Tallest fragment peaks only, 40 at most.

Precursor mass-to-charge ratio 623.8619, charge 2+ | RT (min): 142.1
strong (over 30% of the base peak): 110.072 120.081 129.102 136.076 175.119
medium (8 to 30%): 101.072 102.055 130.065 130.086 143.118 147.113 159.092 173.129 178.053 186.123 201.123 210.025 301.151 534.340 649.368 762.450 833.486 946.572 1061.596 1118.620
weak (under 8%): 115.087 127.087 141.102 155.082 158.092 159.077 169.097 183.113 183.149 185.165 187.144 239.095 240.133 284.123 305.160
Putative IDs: {"KGDLALDVLFR": "99%"}
Molecular formula: C57H95N15O16
Share of listed intensity explained: 43%
Backbone bonds with an ion: 8 of 10
Taxon: Homo sapiens
Peaks accounted for: imm(F) 120.081; y1 175.119; y4 534.340; y10 1118.620; y7 833.486; y6 762.450; y8 946.572; y5 649.368; b3 301.151; b2 186.123; y9 1061.596; b2-NH3 169.097; b3-NH3 284.123; y1-NH3 158.092; y2-NH3 305.160

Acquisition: Sample source (organism): Homo sapiens. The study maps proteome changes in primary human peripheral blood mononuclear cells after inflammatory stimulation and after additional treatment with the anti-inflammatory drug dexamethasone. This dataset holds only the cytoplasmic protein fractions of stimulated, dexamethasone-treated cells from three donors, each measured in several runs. Experimental condition: material: peripheral blood mononuclear cells; treatment: inflammatory stimulation plus dexamethasone; extract: cytoplasmic proteins. Enzymatic digestion was performed using trypsin. Fragmentation: HCD.